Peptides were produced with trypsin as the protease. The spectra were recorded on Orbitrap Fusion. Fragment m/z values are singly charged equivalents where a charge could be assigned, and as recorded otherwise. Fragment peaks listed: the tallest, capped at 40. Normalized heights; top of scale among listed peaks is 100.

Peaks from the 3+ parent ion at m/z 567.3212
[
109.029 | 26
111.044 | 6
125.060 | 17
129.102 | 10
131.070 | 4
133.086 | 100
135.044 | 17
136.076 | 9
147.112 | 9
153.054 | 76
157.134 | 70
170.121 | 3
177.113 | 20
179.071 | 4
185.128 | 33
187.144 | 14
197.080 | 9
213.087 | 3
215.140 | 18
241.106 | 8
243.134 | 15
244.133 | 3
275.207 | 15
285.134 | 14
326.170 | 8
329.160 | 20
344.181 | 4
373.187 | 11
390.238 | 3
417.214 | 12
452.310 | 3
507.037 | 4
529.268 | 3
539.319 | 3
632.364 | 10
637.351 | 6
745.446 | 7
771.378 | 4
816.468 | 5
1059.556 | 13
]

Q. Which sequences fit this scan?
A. ALLETLDQAIELDKK
Posterior probability: 99%
Other candidates: nothing close

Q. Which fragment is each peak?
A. y1-H2O (129.10), y1 (147.11), a2 (157.13), b2 (185.13), y2 (275.21), internal-LET-H2O (326.17), internal-LET (344.18), y3 (390.24), y5 (632.36), y11++ (637.35), y6 (745.45), y7 (816.47), y9 (1059.56)

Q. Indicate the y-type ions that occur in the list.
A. y1, y2, y3, y5, y6, y7, y9 and y11.

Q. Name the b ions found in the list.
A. b2.